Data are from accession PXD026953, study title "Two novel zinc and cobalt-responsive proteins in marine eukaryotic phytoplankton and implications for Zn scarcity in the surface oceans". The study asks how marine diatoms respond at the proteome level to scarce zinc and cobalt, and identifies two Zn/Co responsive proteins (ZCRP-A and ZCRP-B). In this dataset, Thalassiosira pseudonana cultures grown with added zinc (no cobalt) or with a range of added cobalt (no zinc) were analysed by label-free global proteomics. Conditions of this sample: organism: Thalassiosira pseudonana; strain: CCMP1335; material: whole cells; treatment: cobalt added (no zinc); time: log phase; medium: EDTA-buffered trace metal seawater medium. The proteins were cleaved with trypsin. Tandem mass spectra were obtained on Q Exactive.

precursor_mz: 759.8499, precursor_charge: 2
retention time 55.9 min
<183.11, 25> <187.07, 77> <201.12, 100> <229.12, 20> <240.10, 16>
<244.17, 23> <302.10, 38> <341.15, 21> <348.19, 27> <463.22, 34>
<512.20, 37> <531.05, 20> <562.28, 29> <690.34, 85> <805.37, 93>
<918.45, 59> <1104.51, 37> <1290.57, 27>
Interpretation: EVGEDALDGAVDGSGK
Confidence: 99%
Alternative assignments: none
Chemical formula: C61H99N17O28; Share of listed intensity explained: 83%; Bonds covered: 8 of 15; Source protein: Methyltransferase domain-containing protein (THAPSDRAFT_21584, B8BWR1); Order taken from the database: E1-V2, G3-E4, D5-A6, G9-A10, G13-K16
Fragment ions:
<183.11, 25>[?] <187.07, 77>[internal-GE] <201.12, 100>[a2] <229.12, 20>[b2] <240.10, 16>[?]
<244.17, 23>[?] <302.10, 38>[internal-GED] <341.15, 21>[?] <348.19, 27>[y4] <463.22, 34>[y5]
<512.20, 37>[b5-H2O] <531.05, 20>[?] <562.28, 29>[y6] <690.34, 85>[y8] <805.37, 93>[y9]
<918.45, 59>[y10] <1104.51, 37>[y12] <1290.57, 27>[?]